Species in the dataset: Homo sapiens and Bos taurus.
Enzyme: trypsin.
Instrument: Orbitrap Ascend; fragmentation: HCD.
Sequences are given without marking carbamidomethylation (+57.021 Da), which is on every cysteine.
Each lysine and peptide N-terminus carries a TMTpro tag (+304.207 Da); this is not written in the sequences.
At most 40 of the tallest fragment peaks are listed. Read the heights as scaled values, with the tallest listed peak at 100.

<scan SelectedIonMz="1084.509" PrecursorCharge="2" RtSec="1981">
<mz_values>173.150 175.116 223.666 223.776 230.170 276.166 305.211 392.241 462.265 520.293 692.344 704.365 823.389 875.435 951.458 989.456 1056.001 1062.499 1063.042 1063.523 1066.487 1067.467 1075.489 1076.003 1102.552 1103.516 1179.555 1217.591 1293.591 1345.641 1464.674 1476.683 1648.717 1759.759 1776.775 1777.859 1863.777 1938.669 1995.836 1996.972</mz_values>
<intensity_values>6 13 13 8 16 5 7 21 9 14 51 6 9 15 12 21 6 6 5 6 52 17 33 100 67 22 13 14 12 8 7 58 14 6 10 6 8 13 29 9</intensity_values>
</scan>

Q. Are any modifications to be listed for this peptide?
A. None to report.

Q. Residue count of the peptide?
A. The peptide has 17 residues.

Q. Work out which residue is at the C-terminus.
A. Arginine, written R.

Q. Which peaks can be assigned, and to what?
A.
- 175.116: y1 +R
- 276.166: y2 +T
- 462.265: y4 +SV
- 704.365: y6 +NQ
- 875.435: y8 +GN
- 989.456: y9 +N
- 1102.552: y10 +L
- 1217.591: y11 +D
- 1345.641: y12 +Q
- 1476.683: y13 +M
- 1648.717: y15 +GD
- 1776.775: y16 +Q
- 392.241: b1 +S
- 520.293: b2 +Q
- 692.344: b4 +GD
- 823.389: b5 +M
- 951.458: b6 +Q
- 1066.487: b7 +D
- 1179.555: b8 +L
- 1293.591: b9 +N
- 1464.674: b11 +GN
- 1759.759: y16-NH3
- 1075.489: prec-H2O^2+
- 1076.003: prec-NH3^2+
- 305.211: intact tag

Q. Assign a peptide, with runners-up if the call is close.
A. SQGDMQDLNGNNQSVTR
Conf.: 99%